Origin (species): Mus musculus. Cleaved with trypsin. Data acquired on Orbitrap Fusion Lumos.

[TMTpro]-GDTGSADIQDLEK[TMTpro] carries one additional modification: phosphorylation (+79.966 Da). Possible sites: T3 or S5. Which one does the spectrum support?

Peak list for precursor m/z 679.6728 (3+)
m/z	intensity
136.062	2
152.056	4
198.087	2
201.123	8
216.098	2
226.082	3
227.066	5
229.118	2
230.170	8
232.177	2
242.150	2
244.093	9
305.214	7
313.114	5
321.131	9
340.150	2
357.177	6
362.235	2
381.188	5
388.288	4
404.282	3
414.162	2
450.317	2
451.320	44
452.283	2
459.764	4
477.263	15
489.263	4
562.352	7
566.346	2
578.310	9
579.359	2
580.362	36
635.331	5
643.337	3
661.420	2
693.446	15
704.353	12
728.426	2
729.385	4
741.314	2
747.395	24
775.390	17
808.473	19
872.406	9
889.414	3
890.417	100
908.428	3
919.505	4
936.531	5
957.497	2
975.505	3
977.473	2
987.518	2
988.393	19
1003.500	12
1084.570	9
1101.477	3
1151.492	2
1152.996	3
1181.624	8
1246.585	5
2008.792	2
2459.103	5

Modification at S5 explains b3 at 578.310 and b4 at 635.331; modification at T3 does not. Localized to S5: [TMTpro]-GDTGS[Phospho]ADIQDLEK[TMTpro].

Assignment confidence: high
Ion assignments: 201.123 -> internal-DI-CO, 216.098 -> internal-QD-CO, 229.118 -> internal-DI, 242.150 -> internal-IQ, 244.093 -> internal-QD, 305.214 -> cleaved tag, 357.177 -> internal-DIQ, 362.235 -> b1, 451.320 -> y1, 459.764 -> y5-H2O++, 477.263 -> b2, 562.352 -> y2-H2O, 578.310 -> b3, 580.362 -> y2, 635.331 -> b4, 693.446 -> y3, 704.353 -> b5-H3PO4, 775.390 -> b6-H3PO4, 808.473 -> y4, 890.417 -> b7-H3PO4, 919.505 -> y5-NH3, 936.531 -> y5, 988.393 -> b7, 1003.500 -> b8-H3PO4, 1101.477 -> b8, 1246.585 -> b10-H3PO4